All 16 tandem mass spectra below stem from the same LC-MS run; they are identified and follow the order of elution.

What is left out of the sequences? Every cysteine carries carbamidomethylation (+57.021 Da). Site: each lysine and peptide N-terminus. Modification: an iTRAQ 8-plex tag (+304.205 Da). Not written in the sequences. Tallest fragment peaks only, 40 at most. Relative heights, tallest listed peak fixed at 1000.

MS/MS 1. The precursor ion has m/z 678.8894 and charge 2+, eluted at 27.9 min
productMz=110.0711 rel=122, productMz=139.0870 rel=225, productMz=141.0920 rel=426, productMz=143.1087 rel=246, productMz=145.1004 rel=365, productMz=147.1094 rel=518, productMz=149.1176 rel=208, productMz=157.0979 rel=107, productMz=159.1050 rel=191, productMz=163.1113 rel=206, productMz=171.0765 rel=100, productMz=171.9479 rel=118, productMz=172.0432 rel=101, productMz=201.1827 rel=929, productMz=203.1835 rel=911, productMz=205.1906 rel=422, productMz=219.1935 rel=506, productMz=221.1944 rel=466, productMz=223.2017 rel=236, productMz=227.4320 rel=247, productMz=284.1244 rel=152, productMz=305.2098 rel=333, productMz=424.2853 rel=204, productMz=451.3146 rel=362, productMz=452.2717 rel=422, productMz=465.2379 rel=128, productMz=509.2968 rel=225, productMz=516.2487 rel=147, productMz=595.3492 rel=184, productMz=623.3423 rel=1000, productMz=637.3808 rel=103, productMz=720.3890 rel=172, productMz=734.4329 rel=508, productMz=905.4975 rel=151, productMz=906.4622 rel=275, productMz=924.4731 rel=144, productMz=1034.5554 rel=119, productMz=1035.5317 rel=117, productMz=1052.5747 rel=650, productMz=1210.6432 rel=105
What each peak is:
- 451.3146: y1
- 637.3808: y3
- 734.4329: y4
- 905.4975: y6
- 509.2968: b2
- 623.3423: b3
- 720.3890: b4
- 906.4622: b6
- 424.2853: a1
- 595.3492: a3
- 284.1244: internal PGE
- 305.2098: tag ion
Rank 1: FGNPGEK (prob. 95%)
PTMs: only the fixed ones
Residues whose order the peaks leave open: G5-E6

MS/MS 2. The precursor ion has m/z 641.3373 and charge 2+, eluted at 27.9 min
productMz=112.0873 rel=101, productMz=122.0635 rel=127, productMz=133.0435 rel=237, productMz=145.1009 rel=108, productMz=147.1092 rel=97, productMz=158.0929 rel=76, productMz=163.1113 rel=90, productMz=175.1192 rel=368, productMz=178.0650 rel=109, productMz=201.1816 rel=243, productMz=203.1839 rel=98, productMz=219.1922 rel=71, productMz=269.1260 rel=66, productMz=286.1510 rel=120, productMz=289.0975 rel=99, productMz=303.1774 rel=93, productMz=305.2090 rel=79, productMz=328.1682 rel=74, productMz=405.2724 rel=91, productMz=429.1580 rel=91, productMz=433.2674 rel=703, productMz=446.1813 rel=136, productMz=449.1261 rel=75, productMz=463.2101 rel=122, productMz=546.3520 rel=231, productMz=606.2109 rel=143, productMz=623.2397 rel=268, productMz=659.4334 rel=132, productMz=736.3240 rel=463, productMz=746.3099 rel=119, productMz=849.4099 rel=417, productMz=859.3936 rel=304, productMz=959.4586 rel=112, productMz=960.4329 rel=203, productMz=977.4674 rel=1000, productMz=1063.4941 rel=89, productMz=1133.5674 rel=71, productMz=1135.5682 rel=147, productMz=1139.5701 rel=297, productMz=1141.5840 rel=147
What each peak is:
- 175.1192: y1
- 303.1774: y2
- 463.2101: y3
- 623.2397: y4
- 736.3240: y5
- 849.4099: y6
- 433.2674: b1
- 546.3520: b2
- 659.4334: b3
- 158.0929: y1-17
- 286.1510: y2-17
- 446.1813: y3-17
- 606.2109: y4-17
- 405.2724: a1
- 289.0975: internal CQ
- 449.1261: internal CCQ
- 112.0873: immonium R-17
- 133.0435: immonium C(cam)
Rank 1: QILCCQR (prob. 99%)
PTMs: only the fixed ones
Residues whose order the peaks leave open: none

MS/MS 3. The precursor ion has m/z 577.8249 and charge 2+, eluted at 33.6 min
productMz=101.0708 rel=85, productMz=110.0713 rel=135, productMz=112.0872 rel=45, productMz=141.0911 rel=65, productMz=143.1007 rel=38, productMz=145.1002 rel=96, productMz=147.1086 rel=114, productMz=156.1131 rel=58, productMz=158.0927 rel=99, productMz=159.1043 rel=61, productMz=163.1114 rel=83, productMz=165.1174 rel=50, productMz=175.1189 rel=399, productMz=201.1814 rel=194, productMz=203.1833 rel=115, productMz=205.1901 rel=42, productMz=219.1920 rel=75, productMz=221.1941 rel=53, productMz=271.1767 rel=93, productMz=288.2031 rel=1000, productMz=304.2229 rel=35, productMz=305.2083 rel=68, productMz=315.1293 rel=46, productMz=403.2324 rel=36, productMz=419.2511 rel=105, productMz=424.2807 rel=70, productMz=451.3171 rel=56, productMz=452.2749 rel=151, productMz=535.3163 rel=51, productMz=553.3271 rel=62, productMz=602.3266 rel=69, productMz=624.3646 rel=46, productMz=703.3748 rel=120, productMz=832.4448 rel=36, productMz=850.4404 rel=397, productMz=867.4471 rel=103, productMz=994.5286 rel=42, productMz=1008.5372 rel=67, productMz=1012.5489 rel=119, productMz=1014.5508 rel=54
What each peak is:
- 175.1189: y1
- 288.2031: y2
- 403.2324: y3
- 602.3266: y5
- 703.3748: y6
- 452.2749: b1
- 553.3271: b2
- 624.3646: b3
- 867.4471: b5
- 158.0927: y1-17
- 271.1767: y2-17
- 535.3163: b2-18
- 424.2807: a1
- 315.1293: internal AQD
- 101.0708: immonium Q
- 112.0872: immonium R-17
Rank 1: FTAQDLR (prob. 99%)
PTMs: only the fixed ones
Residues whose order the peaks leave open: none

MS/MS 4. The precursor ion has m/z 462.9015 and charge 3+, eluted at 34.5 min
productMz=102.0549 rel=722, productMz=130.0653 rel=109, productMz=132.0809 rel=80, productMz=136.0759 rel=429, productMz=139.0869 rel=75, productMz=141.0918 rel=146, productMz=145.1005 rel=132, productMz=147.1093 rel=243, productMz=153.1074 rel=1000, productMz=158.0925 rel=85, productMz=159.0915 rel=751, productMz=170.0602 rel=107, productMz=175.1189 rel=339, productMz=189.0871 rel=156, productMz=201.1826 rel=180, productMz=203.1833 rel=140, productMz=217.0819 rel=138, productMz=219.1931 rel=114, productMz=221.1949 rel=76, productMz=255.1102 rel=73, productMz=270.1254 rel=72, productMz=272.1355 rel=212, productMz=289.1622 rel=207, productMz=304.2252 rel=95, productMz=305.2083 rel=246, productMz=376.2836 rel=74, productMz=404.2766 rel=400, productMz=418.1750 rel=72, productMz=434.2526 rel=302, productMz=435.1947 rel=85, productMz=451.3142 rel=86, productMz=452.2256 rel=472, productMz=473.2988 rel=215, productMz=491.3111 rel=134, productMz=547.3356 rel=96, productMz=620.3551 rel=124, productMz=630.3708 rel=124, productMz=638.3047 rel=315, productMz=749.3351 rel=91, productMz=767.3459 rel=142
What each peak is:
- 175.1189: y1
- 289.1622: y2
- 452.2256: y3
- 638.3047: y4
- 767.3459: y5
- 404.2766: b1
- 491.3111: b2
- 620.3551: b3
- 158.0925: y1-17
- 272.1355: y2-17
- 435.1947: y3-17
- 749.3351: y5-18
- 473.2988: b2-18
- 376.2836: a1
- 189.0871: internal SE-28
- 217.0819: internal SE
- 102.0549: immonium E
- 136.0759: immonium Y
- 159.0915: immonium W
Rank 1: VSEEWYNR (prob. 99%)
PTMs: only the fixed ones
Residues whose order the peaks leave open: none

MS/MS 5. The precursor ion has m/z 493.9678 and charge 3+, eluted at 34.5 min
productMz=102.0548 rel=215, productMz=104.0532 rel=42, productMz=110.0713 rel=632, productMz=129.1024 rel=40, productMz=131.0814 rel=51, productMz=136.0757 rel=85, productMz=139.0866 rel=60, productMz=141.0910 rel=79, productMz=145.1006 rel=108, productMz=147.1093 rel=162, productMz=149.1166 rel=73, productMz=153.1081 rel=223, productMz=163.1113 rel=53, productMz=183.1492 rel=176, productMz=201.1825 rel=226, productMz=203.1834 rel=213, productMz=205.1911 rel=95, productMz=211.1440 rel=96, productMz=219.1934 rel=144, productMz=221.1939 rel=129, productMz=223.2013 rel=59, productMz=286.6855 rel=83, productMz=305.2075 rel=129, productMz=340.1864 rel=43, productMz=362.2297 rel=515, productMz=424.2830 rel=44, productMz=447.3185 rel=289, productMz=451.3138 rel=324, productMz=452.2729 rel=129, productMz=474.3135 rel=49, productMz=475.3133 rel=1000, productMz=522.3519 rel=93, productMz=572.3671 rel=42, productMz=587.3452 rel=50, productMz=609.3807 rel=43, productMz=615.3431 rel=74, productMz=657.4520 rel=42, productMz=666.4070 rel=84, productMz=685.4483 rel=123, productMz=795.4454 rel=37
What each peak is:
- 451.3138: y1
- 522.3519: y2
- 609.3807: y3
- 666.4070: y4
- 795.4454: y5
- 362.2297: b1
- 475.3133: b2
- 572.3671: b3
- 685.4483: b4
- 447.3185: a2
- 657.4520: a4
- 183.1492: internal LP-28
- 211.1440: internal LP
- 340.1864: internal PLE
- 102.0548: immonium E
- 305.2075: tag ion
Rank 1: GLPLEGSAK (prob. 99%)
PTMs: only the fixed ones
Residues whose order the peaks leave open: none

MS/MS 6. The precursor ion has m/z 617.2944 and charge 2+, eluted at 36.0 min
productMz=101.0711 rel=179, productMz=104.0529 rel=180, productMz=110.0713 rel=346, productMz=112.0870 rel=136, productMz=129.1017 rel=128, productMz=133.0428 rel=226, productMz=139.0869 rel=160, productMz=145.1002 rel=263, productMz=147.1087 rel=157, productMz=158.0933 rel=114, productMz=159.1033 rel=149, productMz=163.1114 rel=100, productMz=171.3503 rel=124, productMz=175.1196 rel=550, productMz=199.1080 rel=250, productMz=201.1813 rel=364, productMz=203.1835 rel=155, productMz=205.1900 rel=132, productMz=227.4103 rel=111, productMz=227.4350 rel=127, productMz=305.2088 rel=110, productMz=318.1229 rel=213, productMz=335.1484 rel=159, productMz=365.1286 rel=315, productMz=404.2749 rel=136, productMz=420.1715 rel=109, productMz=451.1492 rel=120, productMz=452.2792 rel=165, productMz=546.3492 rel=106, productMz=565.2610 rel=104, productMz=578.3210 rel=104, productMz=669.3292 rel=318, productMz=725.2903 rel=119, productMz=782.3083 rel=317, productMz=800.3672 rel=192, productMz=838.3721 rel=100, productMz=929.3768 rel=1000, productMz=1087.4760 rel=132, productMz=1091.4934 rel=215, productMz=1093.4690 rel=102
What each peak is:
- 175.1196: y1
- 335.1484: y2
- 565.2610: y4
- 725.2903: y5
- 782.3083: y6
- 452.2792: b1
- 669.3292: b3
- 800.3672: b4
- 158.0933: y1-17
- 318.1229: y2-17
- 104.0529: immonium M
- 112.0870: immonium R-17
- 133.0428: immonium C(cam)
- 305.2088: tag ion
Rank 1: FGCMVCR (prob. 99%)
PTMs: only the fixed ones
Residues whose order the peaks leave open: none

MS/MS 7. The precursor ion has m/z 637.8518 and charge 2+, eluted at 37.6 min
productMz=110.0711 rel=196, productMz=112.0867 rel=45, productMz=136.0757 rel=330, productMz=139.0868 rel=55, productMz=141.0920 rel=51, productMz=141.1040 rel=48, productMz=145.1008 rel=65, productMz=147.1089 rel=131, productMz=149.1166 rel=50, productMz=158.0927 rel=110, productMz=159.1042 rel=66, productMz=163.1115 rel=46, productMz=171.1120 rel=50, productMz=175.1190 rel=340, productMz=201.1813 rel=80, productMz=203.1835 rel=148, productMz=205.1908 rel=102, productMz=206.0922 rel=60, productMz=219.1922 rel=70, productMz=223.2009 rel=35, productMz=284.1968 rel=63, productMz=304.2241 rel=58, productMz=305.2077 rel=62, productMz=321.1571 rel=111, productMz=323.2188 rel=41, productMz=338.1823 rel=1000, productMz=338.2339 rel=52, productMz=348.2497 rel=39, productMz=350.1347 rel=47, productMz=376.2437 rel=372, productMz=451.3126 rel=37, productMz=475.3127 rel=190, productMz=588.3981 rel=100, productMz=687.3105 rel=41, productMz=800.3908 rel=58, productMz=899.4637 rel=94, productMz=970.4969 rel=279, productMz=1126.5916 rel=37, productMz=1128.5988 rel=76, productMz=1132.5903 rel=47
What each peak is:
- 175.1190: y1
- 338.1823: y2
- 687.3105: y5
- 800.3908: y6
- 899.4637: y7
- 376.2437: b1
- 475.3127: b2
- 588.3981: b3
- 158.0927: y1-17
- 321.1571: y2-17
- 348.2497: a1
- 350.1347: internal YAD
- 112.0867: immonium R-17
- 136.0757: immonium Y
Rank 1: AVLYADYR (prob. 99%)
PTMs: only the fixed ones
Residues whose order the peaks leave open: Y4-D6

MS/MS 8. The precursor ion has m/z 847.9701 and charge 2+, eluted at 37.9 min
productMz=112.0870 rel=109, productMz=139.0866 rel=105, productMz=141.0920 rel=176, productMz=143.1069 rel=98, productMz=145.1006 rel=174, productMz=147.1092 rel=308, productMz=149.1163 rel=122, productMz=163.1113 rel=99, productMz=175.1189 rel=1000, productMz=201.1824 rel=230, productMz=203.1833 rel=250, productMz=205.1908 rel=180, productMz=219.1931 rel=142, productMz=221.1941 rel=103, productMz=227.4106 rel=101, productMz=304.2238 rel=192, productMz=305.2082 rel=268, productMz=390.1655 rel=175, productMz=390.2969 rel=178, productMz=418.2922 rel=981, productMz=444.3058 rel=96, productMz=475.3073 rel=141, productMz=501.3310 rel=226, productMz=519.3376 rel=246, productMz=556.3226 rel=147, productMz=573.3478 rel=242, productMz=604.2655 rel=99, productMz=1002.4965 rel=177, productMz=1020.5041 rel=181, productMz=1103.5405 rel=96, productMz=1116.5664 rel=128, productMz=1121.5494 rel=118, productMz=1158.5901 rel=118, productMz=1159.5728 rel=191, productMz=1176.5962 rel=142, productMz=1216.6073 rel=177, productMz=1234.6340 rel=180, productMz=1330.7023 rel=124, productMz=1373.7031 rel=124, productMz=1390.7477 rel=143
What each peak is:
- 175.1189: y1
- 444.3058: y3
- 573.3478: y4
- 1176.5962: y9
- 418.2922: b1
- 519.3376: b2
- 556.3226: y4-17
- 1158.5901: y9-18
- 1159.5728: y9-17
- 501.3310: b2-18
- 390.2969: a1
- 390.1655: internal PYE
- 112.0870: immonium R-17
Rank 1: LTPYEVDELRR (prob. 99%)
PTMs: only the fixed ones
Residues whose order the peaks leave open: P3-D7, L9-R10

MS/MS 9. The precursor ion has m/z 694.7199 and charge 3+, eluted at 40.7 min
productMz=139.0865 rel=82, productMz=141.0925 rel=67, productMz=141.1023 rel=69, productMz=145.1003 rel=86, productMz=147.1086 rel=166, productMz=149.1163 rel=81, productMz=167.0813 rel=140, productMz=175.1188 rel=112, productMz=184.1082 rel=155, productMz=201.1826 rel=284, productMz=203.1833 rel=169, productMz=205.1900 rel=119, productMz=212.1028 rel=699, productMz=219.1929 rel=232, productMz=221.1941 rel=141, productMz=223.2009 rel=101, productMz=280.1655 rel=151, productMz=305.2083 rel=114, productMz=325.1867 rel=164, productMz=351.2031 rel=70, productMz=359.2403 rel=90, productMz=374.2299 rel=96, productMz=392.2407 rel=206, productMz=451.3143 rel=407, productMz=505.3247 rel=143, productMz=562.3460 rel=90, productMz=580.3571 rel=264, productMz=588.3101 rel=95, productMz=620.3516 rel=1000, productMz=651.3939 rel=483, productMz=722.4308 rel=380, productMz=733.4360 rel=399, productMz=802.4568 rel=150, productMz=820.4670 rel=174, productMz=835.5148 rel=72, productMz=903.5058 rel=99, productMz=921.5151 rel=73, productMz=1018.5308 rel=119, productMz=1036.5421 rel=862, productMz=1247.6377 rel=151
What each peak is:
- 451.3143: y1
- 580.3571: y2
- 651.3939: y3
- 722.4308: y4
- 835.5148: y5
- 392.2407: b1
- 505.3247: b2
- 620.3516: b3
- 733.4360: b4
- 820.4670: b5
- 921.5151: b6
- 1036.5421: b7
- 1247.6377: b9
- 562.3460: y2-18
- 802.4568: b5-18
- 903.5058: b6-18
- 1018.5308: b7-18
- 184.1082: internal PN-28
- 212.1028: internal PN
- 325.1867: internal PNL
- 305.2083: tag ion
Rank 1: SLDLSTDPNLAAEK (prob. 99%)
PTMs: only the fixed ones
Residues whose order the peaks leave open: P8-N9

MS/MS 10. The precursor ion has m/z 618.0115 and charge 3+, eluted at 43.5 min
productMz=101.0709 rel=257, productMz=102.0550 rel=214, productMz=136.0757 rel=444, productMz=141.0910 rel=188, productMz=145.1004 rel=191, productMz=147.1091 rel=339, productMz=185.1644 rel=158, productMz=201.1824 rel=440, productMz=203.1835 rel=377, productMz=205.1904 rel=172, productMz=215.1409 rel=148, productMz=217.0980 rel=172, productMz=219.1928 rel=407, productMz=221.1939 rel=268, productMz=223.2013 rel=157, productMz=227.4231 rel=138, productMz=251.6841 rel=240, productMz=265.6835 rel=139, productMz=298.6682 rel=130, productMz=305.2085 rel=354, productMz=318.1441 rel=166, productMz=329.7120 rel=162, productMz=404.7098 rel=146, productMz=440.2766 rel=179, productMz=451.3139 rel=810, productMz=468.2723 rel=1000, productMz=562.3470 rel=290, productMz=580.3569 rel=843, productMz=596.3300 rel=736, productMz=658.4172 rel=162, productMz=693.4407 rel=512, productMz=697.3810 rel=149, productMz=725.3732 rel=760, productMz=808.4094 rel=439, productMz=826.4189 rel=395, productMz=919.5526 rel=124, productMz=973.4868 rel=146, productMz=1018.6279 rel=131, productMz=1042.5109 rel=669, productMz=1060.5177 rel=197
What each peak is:
- 451.3139: y1
- 580.3569: y2
- 693.4407: y3
- 440.2766: y5^2+
- 468.2723: b1
- 596.3300: b2
- 725.3732: b3
- 826.4189: b4
- 973.4868: b5
- 1060.5177: b6
- 562.3470: y2-18
- 808.4094: b4-18
- 1042.5109: b6-18
- 697.3810: a3
- 101.0709: immonium Q
- 102.0550: immonium E
- 136.0757: immonium Y
- 305.2085: tag ion
Rank 1: YQETFSVIEK (prob. 99%)
PTMs: only the fixed ones
Residues whose order the peaks leave open: none

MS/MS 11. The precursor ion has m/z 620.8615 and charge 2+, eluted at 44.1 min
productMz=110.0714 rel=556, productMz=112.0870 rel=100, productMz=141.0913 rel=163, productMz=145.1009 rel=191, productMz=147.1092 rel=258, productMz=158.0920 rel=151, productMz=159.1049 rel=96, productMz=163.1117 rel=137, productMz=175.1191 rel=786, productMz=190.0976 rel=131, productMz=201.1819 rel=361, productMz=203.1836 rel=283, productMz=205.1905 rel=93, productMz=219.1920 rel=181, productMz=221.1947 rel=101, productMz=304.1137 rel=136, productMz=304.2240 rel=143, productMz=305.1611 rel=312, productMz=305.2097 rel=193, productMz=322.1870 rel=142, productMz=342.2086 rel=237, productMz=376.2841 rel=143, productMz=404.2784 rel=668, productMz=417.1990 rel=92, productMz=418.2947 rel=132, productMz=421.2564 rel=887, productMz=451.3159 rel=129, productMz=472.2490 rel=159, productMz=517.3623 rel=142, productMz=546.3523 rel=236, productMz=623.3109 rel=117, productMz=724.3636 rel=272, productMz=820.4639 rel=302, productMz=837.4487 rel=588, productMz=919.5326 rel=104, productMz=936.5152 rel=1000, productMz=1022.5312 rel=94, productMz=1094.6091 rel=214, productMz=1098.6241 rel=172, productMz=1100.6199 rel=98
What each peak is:
- 175.1191: y1
- 322.1870: y2
- 421.2564: y3
- 623.3109: y5
- 724.3636: y6
- 837.4487: y7
- 404.2784: b1
- 517.3623: b2
- 820.4639: b5
- 919.5326: b6
- 158.0920: y1-17
- 305.1611: y2-17
- 376.2841: a1
- 304.1137: internal TSD
- 417.1990: internal LTSD
- 112.0870: immonium R-17
- 305.2097: tag ion
Rank 1: VLTSDVFR (prob. 99%)
PTMs: only the fixed ones
Residues whose order the peaks leave open: S4-D5

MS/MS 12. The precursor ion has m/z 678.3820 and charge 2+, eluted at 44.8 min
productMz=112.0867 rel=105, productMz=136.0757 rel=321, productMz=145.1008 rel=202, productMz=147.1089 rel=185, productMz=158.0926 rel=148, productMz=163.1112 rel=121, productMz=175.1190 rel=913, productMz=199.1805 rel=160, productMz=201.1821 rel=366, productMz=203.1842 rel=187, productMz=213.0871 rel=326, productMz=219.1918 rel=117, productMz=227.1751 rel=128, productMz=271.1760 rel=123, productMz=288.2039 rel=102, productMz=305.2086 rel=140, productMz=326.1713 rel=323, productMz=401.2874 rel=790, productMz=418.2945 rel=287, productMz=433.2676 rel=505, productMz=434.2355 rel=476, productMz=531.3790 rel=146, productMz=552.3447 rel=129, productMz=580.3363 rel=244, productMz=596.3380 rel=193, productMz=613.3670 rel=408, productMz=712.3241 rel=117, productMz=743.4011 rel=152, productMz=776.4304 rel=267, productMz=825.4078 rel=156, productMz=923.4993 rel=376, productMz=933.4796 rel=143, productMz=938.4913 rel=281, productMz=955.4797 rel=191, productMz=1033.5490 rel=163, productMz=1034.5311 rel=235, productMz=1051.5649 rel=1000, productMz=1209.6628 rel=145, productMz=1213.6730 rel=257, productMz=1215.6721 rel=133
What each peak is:
- 175.1190: y1
- 288.2039: y2
- 401.2874: y3
- 613.3670: y5
- 776.4304: y6
- 923.4993: y7
- 433.2676: b1
- 580.3363: b2
- 743.4011: b3
- 955.4797: b5
- 158.0926: y1-17
- 271.1760: y2-17
- 596.3380: y5-17
- 552.3447: a2
- 199.1805: internal LI-28
- 213.0871: internal PD
- 227.1751: internal LI
- 326.1713: internal PDL
- 112.0867: immonium R-17
- 136.0757: immonium Y
Rank 1: QFYPDLIR (prob. 99%)
PTMs: only the fixed ones
Residues whose order the peaks leave open: P4-D5

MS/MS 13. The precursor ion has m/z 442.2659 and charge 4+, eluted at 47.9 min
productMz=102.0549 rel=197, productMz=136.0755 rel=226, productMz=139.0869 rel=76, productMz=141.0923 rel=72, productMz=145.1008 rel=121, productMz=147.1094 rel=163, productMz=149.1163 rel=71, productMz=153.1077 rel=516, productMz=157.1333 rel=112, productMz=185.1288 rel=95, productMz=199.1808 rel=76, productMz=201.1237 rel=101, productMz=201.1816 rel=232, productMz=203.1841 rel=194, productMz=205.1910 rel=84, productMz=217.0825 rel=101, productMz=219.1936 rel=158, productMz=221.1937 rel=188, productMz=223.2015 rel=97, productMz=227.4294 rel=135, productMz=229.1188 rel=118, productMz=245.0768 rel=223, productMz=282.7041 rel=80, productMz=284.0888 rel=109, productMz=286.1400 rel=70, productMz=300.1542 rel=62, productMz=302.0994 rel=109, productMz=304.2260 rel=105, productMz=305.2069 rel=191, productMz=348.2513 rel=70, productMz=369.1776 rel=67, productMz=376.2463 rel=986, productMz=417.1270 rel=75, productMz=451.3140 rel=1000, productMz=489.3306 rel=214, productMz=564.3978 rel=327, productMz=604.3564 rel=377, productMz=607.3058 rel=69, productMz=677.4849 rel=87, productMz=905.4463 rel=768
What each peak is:
- 451.3140: y1
- 564.3978: y2
- 282.7041: y2^2+
- 677.4849: y3
- 376.2463: b1
- 489.3306: b2
- 604.3564: b3
- 905.4463: b6
- 348.2513: a1
- 157.1333: internal IA-28
- 185.1288: internal IA
- 201.1237: internal LD-28
- 217.0825: internal DE-28
- 229.1188: internal LD
- 245.0768: internal DE
- 286.1400: internal GDI
- 300.1542: internal DIA
- 102.0549: immonium E
Rank 1: ALDEGDIALLK (prob. 99%)
PTMs: only the fixed ones
Residues whose order the peaks leave open: E4-D6, I7-A8

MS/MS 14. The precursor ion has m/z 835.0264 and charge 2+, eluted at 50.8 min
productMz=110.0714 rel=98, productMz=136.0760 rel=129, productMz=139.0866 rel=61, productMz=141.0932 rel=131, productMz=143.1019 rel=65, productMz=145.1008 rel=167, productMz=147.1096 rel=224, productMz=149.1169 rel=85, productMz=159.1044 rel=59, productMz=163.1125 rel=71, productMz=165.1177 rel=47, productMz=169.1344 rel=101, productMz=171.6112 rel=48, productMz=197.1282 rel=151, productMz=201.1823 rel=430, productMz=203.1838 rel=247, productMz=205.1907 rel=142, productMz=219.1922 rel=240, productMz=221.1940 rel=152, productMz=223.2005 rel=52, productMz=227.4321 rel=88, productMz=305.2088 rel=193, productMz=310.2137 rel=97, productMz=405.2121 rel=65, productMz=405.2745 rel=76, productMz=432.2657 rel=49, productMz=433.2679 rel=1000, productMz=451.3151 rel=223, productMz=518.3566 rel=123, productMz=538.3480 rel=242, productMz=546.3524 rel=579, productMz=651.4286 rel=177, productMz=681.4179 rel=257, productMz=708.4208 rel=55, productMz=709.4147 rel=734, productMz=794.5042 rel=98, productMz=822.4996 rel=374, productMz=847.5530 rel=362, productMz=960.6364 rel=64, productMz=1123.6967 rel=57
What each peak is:
- 451.3151: y1
- 538.3480: y2
- 651.4286: y3
- 847.5530: y5
- 960.6364: y6
- 1123.6967: y7
- 433.2679: b1
- 546.3524: b2
- 709.4147: b3
- 822.4996: b4
- 405.2745: a1
- 518.3566: a2
- 681.4179: a3
- 794.5042: a4
- 169.1344: internal PV-28
- 197.1282: internal PV
- 310.2137: internal LPV
- 136.0760: immonium Y
- 305.2088: tag ion
Rank 1: QLYLPVLSK (prob. 99%)
PTMs: only the fixed ones
Residues whose order the peaks leave open: P5-V6

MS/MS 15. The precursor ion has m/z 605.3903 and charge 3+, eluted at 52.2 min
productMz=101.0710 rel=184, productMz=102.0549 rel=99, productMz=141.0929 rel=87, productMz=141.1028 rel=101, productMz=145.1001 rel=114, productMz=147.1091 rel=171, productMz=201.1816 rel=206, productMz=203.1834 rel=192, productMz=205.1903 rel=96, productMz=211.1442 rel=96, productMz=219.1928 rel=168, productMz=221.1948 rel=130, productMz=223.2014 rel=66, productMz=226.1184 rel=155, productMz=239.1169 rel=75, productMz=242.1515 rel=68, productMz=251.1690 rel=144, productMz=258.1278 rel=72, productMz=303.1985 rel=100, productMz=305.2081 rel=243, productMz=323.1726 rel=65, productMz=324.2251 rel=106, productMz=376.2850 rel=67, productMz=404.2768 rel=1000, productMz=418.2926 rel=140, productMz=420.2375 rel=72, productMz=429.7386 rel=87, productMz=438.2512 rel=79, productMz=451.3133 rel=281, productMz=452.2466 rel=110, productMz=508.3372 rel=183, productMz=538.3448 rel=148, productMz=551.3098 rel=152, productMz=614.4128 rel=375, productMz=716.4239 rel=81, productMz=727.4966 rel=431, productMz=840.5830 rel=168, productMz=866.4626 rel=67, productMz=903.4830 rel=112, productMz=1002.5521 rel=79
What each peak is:
- 451.3133: y1
- 508.3372: y2
- 303.1985: y3^2+
- 404.2768: b1
- 614.4128: b3
- 727.4966: b4
- 840.5830: b5
- 716.4239: y4-17
- 376.2850: a1
- 211.1442: internal PI
- 226.1184: internal QP
- 324.2251: internal PIL
- 101.0710: immonium Q
- 305.2081: tag ion
Rank 1: VPILLIQQPGK (prob. 99%)
PTMs: only the fixed ones
Residues whose order the peaks leave open: P2-I3, I6-Q8

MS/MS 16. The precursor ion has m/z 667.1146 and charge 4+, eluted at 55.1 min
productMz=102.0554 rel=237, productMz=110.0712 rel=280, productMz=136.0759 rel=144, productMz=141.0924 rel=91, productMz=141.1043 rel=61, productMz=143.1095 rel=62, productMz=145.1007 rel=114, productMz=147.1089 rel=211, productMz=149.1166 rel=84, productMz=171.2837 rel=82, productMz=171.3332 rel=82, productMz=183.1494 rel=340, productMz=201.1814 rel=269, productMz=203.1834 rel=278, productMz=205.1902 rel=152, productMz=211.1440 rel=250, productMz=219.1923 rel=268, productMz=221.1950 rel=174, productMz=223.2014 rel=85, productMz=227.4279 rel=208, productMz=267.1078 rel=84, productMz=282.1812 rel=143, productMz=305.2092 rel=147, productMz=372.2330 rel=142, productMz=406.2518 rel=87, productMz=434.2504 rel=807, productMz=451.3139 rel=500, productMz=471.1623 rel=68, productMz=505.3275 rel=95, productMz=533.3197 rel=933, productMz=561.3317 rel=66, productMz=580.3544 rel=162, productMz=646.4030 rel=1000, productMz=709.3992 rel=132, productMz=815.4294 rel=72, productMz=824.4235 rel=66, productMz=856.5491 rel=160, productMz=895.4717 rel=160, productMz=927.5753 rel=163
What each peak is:
- 451.3139: y1
- 580.3544: y2
- 709.3992: y3
- 824.4235: y4
- 895.4717: y5
- 434.2504: b1
- 533.3197: b2
- 646.4030: b3
- 856.5491: b5
- 927.5753: b6
- 406.2518: a1
- 505.3275: a2
- 183.1494: internal LP-28
- 211.1440: internal LP
- 267.1078: internal HE
- 282.1812: internal PLA
- 471.1623: internal GM(+15.99)HE
- 102.0554: immonium E
- 110.0712: immonium H
- 305.2092: tag ion
Rank 1: EVLPLAFLGM(+15.99)HEIADEEK (prob. 99%)
PTMs: oxidation on M10
Residues whose order the peaks leave open: P4-L5, F7-I13

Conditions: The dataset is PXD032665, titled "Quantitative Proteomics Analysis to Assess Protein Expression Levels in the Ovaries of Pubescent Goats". The sample comes from Capra hircus. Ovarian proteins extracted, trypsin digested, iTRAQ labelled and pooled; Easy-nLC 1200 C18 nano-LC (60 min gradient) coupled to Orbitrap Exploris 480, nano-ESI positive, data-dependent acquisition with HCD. Sample conditions: strain: Anhui white goat; material: ovary; itraq mix: prepubertal and pubertal ovaries. Proteins were digested with trypsin.